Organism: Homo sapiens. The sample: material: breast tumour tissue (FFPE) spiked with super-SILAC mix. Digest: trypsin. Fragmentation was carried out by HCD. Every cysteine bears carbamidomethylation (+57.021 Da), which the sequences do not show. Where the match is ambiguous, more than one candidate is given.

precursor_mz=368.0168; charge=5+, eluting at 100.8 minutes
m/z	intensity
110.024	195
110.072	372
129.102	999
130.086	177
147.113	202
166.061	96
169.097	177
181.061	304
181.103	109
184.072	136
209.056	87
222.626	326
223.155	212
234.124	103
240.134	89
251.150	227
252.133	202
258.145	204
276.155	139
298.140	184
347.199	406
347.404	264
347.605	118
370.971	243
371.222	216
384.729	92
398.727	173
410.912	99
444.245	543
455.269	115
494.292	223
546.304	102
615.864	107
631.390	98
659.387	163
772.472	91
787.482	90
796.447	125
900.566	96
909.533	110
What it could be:
1. NGAIHIFREIIKPAEK	probable
Modifications: none; Elemental formula: C84H138N24O22; Calculated monoisotopic mass: 1835.0418 Da; Backbone bonds with an ion: 5 of 15; Species: Homo sapiens; Stretches of unproven order: N1-I4, H5-I6, F7-K12, P13-A14
Ion assignments: H immonium 110.07 | y1-H2O+ 129.10 | y1-NH3+ 130.09 | y1+ 147.11 | y4++ 222.63 | y2-H2O+ 258.15 | y2+ 276.16 | internal PAE 298.14 | y10+++ 410.91 | y4+ 444.25 | y8-H2O++ 455.27 | y12+++ 494.29 | internal IFRE 546.30 | y10++ 615.86 | y8-H2O+ 909.53